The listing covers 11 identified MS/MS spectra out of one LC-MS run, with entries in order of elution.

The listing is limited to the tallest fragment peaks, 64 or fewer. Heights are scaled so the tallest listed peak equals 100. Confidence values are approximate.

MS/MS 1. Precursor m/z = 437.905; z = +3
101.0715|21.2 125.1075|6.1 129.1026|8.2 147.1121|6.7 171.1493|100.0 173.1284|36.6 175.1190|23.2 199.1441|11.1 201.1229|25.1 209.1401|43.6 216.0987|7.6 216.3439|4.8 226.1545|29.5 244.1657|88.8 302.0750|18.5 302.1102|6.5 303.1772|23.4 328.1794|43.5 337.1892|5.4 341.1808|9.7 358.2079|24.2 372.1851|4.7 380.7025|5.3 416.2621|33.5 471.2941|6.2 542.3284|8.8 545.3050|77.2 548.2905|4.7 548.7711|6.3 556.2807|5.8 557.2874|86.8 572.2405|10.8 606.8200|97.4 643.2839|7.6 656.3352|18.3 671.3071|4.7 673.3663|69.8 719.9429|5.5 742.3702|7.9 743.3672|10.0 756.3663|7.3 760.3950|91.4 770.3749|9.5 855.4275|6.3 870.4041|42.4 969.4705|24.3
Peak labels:
y1: 147.1121
y2: 244.1657
y3: 358.2079
y4: 471.2941
y5: 542.3284
y10^2: 557.2874
y11^2: 606.8200
b2: 199.1441
b6^2: 328.1794
b7: 770.3749
y1-H2O: 129.1026
y2-H2O: 226.1545
y3-NH3: 341.1808
y10-NH3^2: 548.7711
a2: 171.1493
Leading candidate: VVNRGEDAINPK, secure
Organism: Liquorilactobacillus hordei

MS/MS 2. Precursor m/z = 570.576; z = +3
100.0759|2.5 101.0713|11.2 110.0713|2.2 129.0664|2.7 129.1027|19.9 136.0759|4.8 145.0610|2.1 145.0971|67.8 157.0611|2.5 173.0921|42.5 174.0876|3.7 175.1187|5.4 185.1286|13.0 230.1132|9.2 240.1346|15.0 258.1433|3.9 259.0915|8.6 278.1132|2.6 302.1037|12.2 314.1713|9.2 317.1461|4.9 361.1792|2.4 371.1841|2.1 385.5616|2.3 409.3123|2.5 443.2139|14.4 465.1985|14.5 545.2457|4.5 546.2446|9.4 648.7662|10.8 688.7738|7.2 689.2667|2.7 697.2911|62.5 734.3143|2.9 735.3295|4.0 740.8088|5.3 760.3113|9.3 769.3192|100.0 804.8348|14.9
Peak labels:
y1: 175.1187
y9^2: 648.7662
y10^2: 697.2911
y11^2: 740.8088
y12^2: 769.3192
y13^2: 804.8348
b2: 173.0921
b3: 230.1132
b4: 317.1461
y10-NH3^2: 688.7738
y12-H2O^2: 760.3113
a2: 145.0971
internal AG-CO: 101.0713
internal AG: 129.0664
internal GS: 145.0610
internal EE: 259.0915
Leading candidate: TAGSPC[Carbamidomethyl]LNC[Carbamidomethyl]EEC[Carbamidomethyl]RR, probable
Organism: Liquorilactobacillus hordei

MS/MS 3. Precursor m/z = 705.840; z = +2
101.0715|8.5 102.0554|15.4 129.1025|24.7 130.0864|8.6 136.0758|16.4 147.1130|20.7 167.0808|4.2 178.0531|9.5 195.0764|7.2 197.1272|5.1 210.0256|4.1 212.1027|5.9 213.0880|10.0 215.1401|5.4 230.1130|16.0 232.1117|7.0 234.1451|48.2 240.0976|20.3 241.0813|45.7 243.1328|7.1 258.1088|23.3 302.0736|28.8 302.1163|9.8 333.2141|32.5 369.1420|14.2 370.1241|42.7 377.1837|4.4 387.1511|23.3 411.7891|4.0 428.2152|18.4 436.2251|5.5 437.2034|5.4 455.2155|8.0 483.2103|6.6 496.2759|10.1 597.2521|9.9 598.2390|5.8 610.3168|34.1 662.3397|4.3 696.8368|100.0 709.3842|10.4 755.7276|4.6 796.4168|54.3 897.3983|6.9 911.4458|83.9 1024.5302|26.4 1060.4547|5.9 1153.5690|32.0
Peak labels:
y1: 147.1130
y2: 234.1451
y3: 333.2141
y4: 496.2759
y5: 610.3168
y6: 709.3842
y7: 796.4168
y8: 911.4458
y9: 1024.5302
y10: 1153.5690
b2: 258.1088
b3: 387.1511
y1-H2O: 129.1025
y1-NH3: 130.0864
b2-H2O: 240.0976
b2-NH3: 241.0813
b3-H2O: 369.1420
b3-NH3: 370.1241
b4-NH3: 483.2103
b5-H2O: 597.2521
b5-NH3: 598.2390
b8-H2O: 897.3983
b9-H2O: 1060.4547
a1: 101.0715
a2: 230.1130
precursor-H2O^2: 696.8368
internal EL-CO: 215.1401
internal EL: 243.1328
internal VNY: 377.1837
imm E: 102.0554
imm Y: 136.0758
Leading candidate: QEELDSVNYVSK, secure
Organism: Liquorilactobacillus hordei

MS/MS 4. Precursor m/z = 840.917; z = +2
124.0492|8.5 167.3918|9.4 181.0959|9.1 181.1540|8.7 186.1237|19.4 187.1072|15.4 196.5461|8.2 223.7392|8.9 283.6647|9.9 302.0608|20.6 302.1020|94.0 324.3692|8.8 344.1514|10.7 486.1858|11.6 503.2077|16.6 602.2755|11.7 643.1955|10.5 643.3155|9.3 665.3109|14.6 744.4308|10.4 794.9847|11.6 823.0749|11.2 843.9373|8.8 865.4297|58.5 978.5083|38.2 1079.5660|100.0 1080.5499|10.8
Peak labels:
y6: 665.3109
y8: 865.4297
y9: 978.5083
y10: 1079.5660
b2: 187.1072
b5: 503.2077
b6: 602.2755
b5-NH3: 486.1858
Leading candidate: VSSDNVTLSLTNDTSK, probable
Organism: Liquorilactobacillus hordei

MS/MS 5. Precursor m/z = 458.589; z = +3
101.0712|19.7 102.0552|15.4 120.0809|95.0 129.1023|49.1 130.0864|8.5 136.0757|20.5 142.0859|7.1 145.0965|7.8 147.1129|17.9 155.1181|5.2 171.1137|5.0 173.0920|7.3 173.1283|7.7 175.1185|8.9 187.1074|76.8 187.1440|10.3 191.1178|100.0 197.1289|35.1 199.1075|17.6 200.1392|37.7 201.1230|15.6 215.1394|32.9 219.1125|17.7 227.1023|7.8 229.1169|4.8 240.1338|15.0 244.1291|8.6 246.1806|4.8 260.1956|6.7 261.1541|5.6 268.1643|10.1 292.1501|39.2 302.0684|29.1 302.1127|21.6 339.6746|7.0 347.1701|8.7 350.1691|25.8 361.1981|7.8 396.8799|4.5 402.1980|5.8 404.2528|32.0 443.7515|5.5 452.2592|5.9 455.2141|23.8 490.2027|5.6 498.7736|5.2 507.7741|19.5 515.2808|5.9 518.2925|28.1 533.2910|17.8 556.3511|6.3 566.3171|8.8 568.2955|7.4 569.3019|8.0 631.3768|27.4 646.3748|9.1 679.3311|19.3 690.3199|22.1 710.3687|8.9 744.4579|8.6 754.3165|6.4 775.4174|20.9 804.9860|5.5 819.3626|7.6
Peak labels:
y1: 147.1129
y2: 260.1956
y4: 404.2528
y5: 533.2910
y6: 646.3748
y7: 775.4174
y8^2: 452.2592
y10^2: 566.3171
y1-H2O: 129.1023
y1-NH3: 130.0864
y5-H2O: 515.2808
y9-H2O^2: 507.7741
b6-H2O: 710.3687
a1: 102.0552
a2: 215.1394
Leading candidate: ELVEKEIESGLK, secure
Organism: Liquorilactobacillus hordei

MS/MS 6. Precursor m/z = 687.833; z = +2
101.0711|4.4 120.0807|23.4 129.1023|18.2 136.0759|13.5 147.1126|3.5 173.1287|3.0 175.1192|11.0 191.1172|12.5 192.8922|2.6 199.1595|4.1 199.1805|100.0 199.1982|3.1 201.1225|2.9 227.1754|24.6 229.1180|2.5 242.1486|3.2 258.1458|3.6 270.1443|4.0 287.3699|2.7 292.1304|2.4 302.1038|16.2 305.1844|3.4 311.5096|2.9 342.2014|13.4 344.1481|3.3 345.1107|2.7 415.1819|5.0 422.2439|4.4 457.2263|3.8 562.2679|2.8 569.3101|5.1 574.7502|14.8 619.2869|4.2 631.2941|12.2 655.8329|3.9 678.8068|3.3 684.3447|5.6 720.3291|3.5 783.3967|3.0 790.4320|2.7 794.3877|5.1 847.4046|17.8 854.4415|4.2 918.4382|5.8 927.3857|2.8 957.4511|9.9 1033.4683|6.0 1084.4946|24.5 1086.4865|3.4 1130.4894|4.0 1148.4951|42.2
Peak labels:
y1: 147.1126
y3: 422.2439
y4: 569.3101
y5: 684.3447
y6: 847.4046
y7: 918.4382
y8: 1033.4683
y9: 1148.4951
y9^2: 574.7502
y10^2: 631.2941
b2: 227.1754
b3: 342.2014
b4: 457.2263
y1-H2O: 129.1023
y7-CH4SO: 854.4415
y9-CH4SO: 1084.4946
y9-H2O: 1130.4894
a2: 199.1805
precursor-CH4SO^2: 655.8329
internal ID-CO: 201.1225
internal ID: 229.1180
internal IDD: 344.1481
internal IDDA: 415.1819
imm F: 120.0807
imm Y: 136.0759
Leading candidate: LIDDAYDFM[Oxidation]KK, secure
Organism: Liquorilactobacillus hordei

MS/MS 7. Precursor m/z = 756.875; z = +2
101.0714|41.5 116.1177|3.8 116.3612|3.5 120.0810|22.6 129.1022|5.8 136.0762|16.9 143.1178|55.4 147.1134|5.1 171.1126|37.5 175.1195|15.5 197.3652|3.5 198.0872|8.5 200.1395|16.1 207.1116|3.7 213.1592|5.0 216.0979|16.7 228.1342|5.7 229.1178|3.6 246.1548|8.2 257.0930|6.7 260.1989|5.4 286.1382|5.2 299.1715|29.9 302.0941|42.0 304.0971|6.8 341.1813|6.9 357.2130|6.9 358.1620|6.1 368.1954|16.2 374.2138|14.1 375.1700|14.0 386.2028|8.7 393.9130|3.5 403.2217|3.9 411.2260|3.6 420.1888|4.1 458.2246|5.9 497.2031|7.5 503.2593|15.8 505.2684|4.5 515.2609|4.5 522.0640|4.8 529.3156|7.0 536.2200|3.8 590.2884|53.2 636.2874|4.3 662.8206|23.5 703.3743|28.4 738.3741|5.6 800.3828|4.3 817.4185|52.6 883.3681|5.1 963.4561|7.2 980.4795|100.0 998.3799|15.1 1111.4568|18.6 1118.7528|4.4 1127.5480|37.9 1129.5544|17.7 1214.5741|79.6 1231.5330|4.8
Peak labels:
y1: 175.1195
y2: 246.1548
y3: 374.2138
y4: 503.2593
y5: 590.2884
y6: 703.3743
y7: 817.4185
y8: 980.4795
y9: 1127.5480
y10: 1214.5741
b2: 171.1126
b3: 299.1715
b4: 386.2028
y7-NH3: 800.3828
y8-NH3: 963.4561
y11-H2O^2: 662.8206
b4-H2O: 368.1954
b5-H2O: 515.2609
a2: 143.1178
internal QS-H2O: 198.0872
internal NL-CO: 200.1395
internal QS: 216.0979
internal NL: 228.1342
internal LSEQ: 458.2246
imm Q: 101.0714
imm F: 120.0810
imm Y: 136.0762
Leading candidate: GIQSFYNLSEQAR, secure
Organism: Liquorilactobacillus hordei

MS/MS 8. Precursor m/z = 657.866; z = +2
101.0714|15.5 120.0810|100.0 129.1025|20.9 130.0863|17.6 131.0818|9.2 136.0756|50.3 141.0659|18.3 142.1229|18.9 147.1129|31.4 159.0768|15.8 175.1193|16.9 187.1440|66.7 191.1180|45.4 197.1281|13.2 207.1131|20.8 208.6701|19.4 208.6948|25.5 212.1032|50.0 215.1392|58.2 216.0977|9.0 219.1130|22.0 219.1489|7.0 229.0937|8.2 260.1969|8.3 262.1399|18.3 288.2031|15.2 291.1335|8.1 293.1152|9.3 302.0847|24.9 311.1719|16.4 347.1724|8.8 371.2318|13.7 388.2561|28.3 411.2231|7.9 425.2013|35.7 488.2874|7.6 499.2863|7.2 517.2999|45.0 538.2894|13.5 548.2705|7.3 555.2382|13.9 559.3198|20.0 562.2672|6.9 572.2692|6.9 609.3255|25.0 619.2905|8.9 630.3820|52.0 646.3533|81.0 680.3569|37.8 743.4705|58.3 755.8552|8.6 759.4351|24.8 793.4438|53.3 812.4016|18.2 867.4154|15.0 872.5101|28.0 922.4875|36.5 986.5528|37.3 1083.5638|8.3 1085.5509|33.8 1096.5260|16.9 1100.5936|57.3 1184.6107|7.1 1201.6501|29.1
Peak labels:
y1: 147.1129
y2: 260.1969
y3: 388.2561
y4: 517.2999
y5: 630.3820
y6: 743.4705
y7: 872.5101
y8: 986.5528
y9: 1100.5936
y10: 1201.6501
b2: 215.1392
b5: 572.2692
y1-H2O: 129.1025
y1-NH3: 130.0863
y3-NH3: 371.2318
y4-H2O: 499.2863
y9-NH3: 1083.5638
y10-NH3: 1184.6107
b2-H2O: 197.1281
b3-H2O: 311.1719
b5-NH3: 555.2382
a2: 187.1440
imm Q: 101.0714
Leading candidate: ITNNELLEQLK, secure
Organism: Liquorilactobacillus hordei
Likely also present: GTAYELAAIYDK/2 at m/z 657.83, with b2 159.0768, y2 262.1399, y3 425.2013, y4 538.2894, y5 609.3255, y7 793.4438, y8 922.4875, y9 1085.5509

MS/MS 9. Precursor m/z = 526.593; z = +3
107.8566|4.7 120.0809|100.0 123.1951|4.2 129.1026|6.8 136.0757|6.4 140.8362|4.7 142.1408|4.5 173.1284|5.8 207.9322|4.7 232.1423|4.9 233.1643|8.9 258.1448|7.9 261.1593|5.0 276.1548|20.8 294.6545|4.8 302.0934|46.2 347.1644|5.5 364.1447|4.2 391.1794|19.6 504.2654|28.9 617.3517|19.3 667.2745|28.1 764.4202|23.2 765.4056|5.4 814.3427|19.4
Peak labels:
y2: 276.1548
y3: 391.1794
y4: 504.2654
y5: 617.3517
y6: 764.4202
b7: 667.2745
b8: 814.3427
y1-H2O: 129.1026
y2-H2O: 258.1448
internal FI-CO: 233.1643
internal FI: 261.1593
imm F: 120.0809
Leading candidate: VHGSGNDFFILDEK, probable
Organism: Liquorilactobacillus hordei

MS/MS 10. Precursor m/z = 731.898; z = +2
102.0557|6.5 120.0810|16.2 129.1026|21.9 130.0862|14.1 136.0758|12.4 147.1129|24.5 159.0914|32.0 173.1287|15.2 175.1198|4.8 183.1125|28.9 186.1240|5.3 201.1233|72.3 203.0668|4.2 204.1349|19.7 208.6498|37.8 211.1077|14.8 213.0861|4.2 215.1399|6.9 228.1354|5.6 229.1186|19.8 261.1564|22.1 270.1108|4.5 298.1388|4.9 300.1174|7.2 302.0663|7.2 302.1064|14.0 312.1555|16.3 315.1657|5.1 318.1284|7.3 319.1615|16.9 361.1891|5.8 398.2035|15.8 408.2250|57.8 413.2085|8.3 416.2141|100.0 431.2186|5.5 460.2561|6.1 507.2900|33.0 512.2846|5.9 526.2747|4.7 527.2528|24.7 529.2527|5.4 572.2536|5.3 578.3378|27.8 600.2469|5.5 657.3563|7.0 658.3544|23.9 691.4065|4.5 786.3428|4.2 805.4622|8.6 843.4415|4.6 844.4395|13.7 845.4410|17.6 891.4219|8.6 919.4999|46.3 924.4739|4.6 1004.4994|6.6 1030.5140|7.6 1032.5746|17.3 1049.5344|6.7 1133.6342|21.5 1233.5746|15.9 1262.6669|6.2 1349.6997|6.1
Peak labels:
y1: 147.1129
y2: 261.1564
y3: 408.2250
y4: 507.2900
y5: 578.3378
y6: 691.4065
y7: 805.4622
y8: 919.4999
y8^2: 460.2561
y9: 1032.5746
y10: 1133.6342
y11: 1262.6669
y12: 1349.6997
b2: 201.1233
b4: 431.2186
y1-H2O: 129.1026
y1-NH3: 130.0862
b2-H2O: 183.1125
b3-H2O: 312.1555
b4-H2O: 413.2085
a2: 173.1287
internal TL: 215.1399
internal LN: 228.1354
internal SET-H2O: 300.1174
internal SET: 318.1284
internal VFN: 361.1891
imm E: 102.0557
imm F: 120.0810
Leading candidate: LSETLNNLAVFNK, secure

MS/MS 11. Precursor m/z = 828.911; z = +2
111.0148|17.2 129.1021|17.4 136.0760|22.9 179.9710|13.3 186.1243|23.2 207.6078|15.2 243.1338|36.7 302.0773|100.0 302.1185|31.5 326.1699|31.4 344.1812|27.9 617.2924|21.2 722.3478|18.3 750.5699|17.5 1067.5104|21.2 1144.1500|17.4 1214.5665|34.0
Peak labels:
y5: 617.2924
y9: 1067.5104
y10: 1214.5665
b2: 243.1338
b3: 344.1812
y1-H2O: 129.1021
b3-H2O: 326.1699
imm Y: 136.0760
Leading candidate: IETVFSSLYSGYYK, probable
Organism: Liquorilactobacillus hordei

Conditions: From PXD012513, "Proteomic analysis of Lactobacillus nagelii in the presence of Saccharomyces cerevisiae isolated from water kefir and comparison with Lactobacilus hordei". Sample conditions: organism: Liquorilactobacillus hordei; strain: TMW 1.1822; material: whole culture cells; treatment: none (single culture); time: 10 hour; medium: water kefir medium. The proteins had been digested by trypsin. Acquisition details: instrument Q Exactive HF, fragmentation HCD.